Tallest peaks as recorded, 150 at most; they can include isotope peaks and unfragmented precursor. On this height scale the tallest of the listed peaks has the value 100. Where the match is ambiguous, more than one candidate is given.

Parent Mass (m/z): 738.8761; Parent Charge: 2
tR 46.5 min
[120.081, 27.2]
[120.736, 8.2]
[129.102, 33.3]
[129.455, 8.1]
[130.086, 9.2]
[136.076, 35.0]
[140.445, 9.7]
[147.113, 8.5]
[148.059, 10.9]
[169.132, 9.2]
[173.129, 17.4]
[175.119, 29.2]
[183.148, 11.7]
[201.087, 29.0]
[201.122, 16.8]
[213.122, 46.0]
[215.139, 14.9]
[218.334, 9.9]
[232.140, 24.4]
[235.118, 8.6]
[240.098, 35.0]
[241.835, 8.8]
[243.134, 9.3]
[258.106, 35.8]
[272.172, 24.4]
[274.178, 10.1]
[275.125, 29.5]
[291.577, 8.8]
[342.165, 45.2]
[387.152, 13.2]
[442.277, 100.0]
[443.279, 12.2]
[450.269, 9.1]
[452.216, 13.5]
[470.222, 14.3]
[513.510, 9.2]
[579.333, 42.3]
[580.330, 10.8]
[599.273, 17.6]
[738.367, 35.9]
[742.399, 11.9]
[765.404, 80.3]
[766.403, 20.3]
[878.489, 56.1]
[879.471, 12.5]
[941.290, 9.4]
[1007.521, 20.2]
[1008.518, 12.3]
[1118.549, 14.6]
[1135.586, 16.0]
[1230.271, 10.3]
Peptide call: [+27.9949]-IAEQEIGEHPLGR [probable, 90%]
PTMs: formylation on the N-terminus | Theoretical neutral mass: 1475.7369 Da | Precursor error: +0.5 ppm | Share of listed intensity explained: 64% | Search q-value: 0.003 | Residues the ladder does not order: I1-A2, G7-E8, P10-L11
Identified fragments:
* 175.119 = y1
* 232.140 = y2
* 442.277 = y4
* 579.333 = y5
* 765.404 = y7
* 878.489 = y8
* 1007.521 = y9
* 1135.586 = y10
* 213.122 = b2
* 342.165 = b3
* 470.222 = b4
* 599.273 = b5
* 1118.549 = y10-NH3
* 452.216 = b4-H2O
* 201.087 = internal AE
* 215.139 = internal EI-CO
* 235.118 = internal HP
* 240.098 = internal EQ-H2O
* 243.134 = internal EI
* 258.106 = internal EQ
* 387.152 = internal EQE
* 443.279 = y4 13C
* 766.403 = y7 13C
* 1008.518 = y9 13C

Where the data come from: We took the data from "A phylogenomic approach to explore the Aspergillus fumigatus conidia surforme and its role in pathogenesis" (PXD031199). Trypsin shaving of 1e9 conidia for 5 min at 37 C, filtered, acidified, dried; nanoLC (C18, 90 min gradient) on Q Exactive HF, Top15 DDA, positive mode. The sample: material: conidial surface peptides (trypsin shaving); medium: potato dextrose agar. Peptides were produced with trypsin as the protease. The spectra were recorded on Q Exactive HF.